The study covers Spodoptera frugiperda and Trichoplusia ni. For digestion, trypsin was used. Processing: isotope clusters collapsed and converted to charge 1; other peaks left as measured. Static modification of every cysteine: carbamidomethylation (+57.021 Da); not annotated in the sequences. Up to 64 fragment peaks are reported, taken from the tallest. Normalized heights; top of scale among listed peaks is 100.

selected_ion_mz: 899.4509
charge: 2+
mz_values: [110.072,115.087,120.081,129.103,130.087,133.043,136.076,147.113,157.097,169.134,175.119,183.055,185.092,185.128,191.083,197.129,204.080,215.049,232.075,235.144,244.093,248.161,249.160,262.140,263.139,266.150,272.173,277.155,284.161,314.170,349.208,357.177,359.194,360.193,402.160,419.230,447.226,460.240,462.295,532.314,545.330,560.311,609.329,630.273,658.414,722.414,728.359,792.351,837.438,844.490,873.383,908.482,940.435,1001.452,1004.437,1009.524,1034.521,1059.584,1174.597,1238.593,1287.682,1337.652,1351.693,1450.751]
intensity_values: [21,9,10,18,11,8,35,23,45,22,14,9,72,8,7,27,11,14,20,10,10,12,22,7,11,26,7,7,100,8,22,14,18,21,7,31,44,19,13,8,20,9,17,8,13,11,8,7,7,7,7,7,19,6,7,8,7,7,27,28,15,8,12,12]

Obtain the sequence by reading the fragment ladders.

The precursor m/z of 899.4509 at charge 2+ translates to a neutral mass of 1796.887 Da.

y series, reading in from the C-terminus, initial value water plus a proton (19.018):
y1 147.113: +128.095 = K
y2 248.161: +101.048 = T
y3 349.208: +101.047 = T
y4 462.295: +113.087 = L/I
y5 609.329: +147.034 = M(+15.99)
y6 722.414: +113.085 = L/I
y7 837.438: +115.024 = D
y8 908.482: +71.044 = A
y9 1009.524: +101.042 = T
y11 1238.593: +229.069 = a gap consistent with D + N
y12 1351.693: +113.100 = L/I
From the last y ion to the whole peptide (MH+): 446.20 = residues left unassigned

The b series goes from the N-terminus, and its starting value is a proton (1.007):
b2 185.092: +184.085 = a gap consistent with P + S
b3 284.161: +99.069 = V
b4 447.226: +163.065 = Y
b5 560.311: +113.085 = L/I

From these steps alone: {184.085}VYL{229.069}TADLM(+15.99)LTTK. Mass does not tell L from I, so L stands for either.

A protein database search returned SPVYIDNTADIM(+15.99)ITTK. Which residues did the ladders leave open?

SP accounts for the 184.085 gap (calc. 184.085).
DN accounts for the 229.069 gap (calc. 229.070).
Total: 1796.887 Da calculated, 1796.887 Da from the precursor.

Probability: 99%
Fragment ions:
147.113,y1
248.161,y2
349.208,y3
462.295,y4
609.329,y5
722.414,y6
837.438,y7
908.482,y8
1009.524,y9
1238.593,y11
1351.693,y12
185.092,b2
284.161,b3
447.226,b4
560.311,b5
129.103,y1-H2O
130.087,y1-NH3
545.330,y5-CH4SO
658.414,y6-CH4SO
1174.597,y11-CH4SO
1287.682,y12-CH4SO
1450.751,y13-CH4SO
266.150,b3-H2O
157.097,a2
419.230,a4
532.314,a5
169.134,int(PV-CO)
197.129,int(PV)
235.144,int(VY-CO)
249.160,int(YI-CO)
263.139,int(VY)
277.155,int(YI)
360.193,int(PVY)
402.160,int(DNTA)
136.076,Imm-Y